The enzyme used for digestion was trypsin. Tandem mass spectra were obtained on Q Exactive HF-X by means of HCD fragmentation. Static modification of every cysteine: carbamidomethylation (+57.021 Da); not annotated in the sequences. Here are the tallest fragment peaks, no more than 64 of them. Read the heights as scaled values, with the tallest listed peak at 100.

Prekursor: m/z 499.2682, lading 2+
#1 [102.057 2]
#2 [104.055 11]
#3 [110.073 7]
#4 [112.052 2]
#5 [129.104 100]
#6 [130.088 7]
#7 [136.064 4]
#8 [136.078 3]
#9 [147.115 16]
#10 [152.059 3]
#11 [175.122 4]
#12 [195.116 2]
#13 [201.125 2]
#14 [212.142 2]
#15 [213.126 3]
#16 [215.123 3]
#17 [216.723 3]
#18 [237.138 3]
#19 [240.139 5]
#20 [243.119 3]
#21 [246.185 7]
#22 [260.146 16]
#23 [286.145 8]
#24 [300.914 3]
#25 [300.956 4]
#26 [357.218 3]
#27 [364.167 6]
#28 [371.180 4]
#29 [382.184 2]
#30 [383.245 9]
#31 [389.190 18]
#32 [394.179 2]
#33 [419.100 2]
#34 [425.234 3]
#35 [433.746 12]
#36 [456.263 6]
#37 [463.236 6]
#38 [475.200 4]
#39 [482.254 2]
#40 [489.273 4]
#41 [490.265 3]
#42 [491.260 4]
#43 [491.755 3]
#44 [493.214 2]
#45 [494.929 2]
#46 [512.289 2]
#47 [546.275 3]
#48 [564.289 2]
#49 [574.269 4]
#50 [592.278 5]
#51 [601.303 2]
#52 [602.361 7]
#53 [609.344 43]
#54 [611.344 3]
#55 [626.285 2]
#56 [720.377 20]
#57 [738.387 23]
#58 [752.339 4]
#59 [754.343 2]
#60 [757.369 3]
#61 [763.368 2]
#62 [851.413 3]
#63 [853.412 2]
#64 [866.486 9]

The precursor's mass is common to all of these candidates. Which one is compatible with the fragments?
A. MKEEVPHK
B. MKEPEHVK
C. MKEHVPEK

B fits best. Matched b and y ions stand at 8 for A, 11 for B and 8 for C.

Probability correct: 99%
Peak labels:
| m/z | ion |
|---|---|
| 147.115 | y1 |
| 246.185 | y2 |
| 383.245 | y3 |
| 512.289 | y4 |
| 609.344 | y5 |
| 738.387 | y6 |
| 866.486 | y7 |
| 433.746 | y7²⁺ |
| 260.146 | b2 |
| 389.190 | b3 |
| 851.413 | b7 |
| 129.104 | y1-H2O |
| 130.088 | y1-NH3 |
| 720.377 | y6-H2O |
| 425.234 | y7-NH3²⁺ |
| 243.119 | b2-NH3 |
| 371.180 | b3-H2O |
| 490.265 | precursor-H2O²⁺ |
| 237.138 | int(HV) |
| 364.167 | int(PEH) |
| 463.236 | int(PEHV) |
| 493.214 | int(EPEH) |
| 102.057 | immonium E |
| 104.055 | immonium M |
| 110.073 | immonium H |